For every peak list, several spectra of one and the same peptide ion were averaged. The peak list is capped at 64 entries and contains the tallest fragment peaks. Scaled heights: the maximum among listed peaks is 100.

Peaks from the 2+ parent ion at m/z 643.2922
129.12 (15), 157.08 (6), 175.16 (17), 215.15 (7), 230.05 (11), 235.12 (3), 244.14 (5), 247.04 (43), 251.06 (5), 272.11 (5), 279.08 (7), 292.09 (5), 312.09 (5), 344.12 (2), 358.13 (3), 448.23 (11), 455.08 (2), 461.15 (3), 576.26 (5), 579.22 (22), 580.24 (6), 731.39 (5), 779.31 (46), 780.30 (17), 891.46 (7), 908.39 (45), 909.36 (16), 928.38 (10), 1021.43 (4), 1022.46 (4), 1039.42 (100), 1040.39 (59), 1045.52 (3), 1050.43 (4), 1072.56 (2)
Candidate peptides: {"VM[Oxidation]MESLMC[Carbamidomethyl]LR": "almost certain, 99%"}
Modified residues: oxidation on M2 and carbamidomethylation on C8
Chemical formula: C51H92N14O16S4
Share of listed intensity explained: 83%
Residues the ladder does not order: V1-M2, S5-L6, C8-L9
Peak annotations:
y1-H2O+: 157.08
y1+: 175.16
b2-NH3+: 230.05
b2+: 247.04
y3+: 448.23
b5-H2O+: 576.26
y4+: 579.22
y4+ isotope: 580.24
y6+: 779.31
y6+ isotope: 780.30
y7-NH3+: 891.46
y7+: 908.39
y7+ isotope: 909.36
y8-H2O+: 1021.43
y8-NH3+: 1022.46
y8+: 1039.42
y8+ isotope: 1040.39

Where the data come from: The sample under study is from Zea mays. The fragmentation method was HCD. MS2 resolution: low (0.5 m/z tolerance).